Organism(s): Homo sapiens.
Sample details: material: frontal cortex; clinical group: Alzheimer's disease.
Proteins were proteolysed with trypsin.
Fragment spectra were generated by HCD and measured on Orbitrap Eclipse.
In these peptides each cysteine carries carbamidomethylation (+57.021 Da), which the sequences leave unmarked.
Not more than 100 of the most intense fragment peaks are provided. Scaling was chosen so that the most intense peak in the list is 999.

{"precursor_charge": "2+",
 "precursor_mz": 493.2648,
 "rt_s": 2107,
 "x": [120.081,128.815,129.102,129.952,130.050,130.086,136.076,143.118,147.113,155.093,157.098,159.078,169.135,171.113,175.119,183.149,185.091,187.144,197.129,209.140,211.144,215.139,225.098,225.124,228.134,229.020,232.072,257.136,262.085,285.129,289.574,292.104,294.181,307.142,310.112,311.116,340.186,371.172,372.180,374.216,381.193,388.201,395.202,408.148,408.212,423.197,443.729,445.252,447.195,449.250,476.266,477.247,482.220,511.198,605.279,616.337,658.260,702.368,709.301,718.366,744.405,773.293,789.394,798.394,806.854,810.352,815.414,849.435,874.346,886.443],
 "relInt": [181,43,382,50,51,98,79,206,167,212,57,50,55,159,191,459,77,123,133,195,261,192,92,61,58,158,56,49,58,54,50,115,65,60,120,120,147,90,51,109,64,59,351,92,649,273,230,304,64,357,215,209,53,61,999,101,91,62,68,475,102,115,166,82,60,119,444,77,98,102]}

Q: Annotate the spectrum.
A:
y_1 175.119
y_4 374.216
y_5 445.252
y_6 605.279
y_7 718.366
y_8 815.414
y_8^2 408.212
y_9 886.443
y_9^2 443.729
b_2 171.113
y_8-17 798.394
a_2 143.118
PLC internal 371.172

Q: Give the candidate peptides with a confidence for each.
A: {"VAPLCAAAGR": 0.99}

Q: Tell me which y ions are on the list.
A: y1, y4, y5, y6, y7, y8 and y9.

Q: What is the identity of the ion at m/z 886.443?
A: Assignment for m/z 886.443: y_9, i.e. the last 9 residues (APLCAAAGR), charge 1+.

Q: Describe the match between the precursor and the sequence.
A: The calculated value is m/z 493.2660, and the resulting error is -2.5 ppm.